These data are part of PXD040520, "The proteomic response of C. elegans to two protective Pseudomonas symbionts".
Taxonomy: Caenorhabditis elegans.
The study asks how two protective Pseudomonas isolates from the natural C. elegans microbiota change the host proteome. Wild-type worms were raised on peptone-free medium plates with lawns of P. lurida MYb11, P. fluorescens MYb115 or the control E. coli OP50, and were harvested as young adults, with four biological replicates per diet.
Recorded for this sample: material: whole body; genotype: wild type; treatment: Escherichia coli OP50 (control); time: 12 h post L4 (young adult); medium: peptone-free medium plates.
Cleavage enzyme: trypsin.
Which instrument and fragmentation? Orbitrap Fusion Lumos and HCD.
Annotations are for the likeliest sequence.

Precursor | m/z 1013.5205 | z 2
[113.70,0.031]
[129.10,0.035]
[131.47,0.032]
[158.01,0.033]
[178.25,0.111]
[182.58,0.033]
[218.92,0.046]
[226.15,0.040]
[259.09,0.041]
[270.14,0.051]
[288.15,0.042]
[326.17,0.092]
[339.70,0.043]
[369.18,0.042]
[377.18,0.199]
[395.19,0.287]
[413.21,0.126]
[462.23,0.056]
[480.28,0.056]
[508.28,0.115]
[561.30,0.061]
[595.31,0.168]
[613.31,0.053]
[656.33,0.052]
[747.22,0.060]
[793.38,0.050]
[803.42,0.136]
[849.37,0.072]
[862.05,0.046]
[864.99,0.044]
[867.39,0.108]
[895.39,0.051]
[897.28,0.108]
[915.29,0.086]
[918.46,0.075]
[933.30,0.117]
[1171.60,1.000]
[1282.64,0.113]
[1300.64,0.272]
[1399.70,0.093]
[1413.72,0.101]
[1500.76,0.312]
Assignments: 462.23 y(4); 561.30 y(5) +V; 803.42 y(7) +IE; 918.46 y(8) +D; 1171.60 y(11) +PGV; 1300.64 y(12) +E; 1413.72 y(13) +I; 1500.76 y(14) +S; 326.17 b(3) +(-17.03)-QIT; 413.21 b(4) +S; 613.31 b(6) +IS; 1282.64 y(12)-H2O; 395.19 b(4)-H2O; 508.28 b(5)-H2O; 595.31 b(6)-H2O; 270.14 SIS-H2O internal; 288.15 SIS internal; 369.18 PGVD internal
Candidate sequences: {"(-17.03)-QITSISIEPGVDIEVTRAD": "confident, 99%"}
PTMs: cyclisation to pyroglutamate on the N-terminus | Theoretical neutral mass: 2025.0266 Da | Mass error: -0.1 ppm | Share of listed intensity explained: 66% | Bond coverage: 10 of 18 | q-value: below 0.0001 | From protein: Small ribosomal subunit protein uS10 (rps-20, Q8WQA8) | Location: 99-117 | Taxon: Caenorhabditis elegans | Observed mass: 2025.026 Da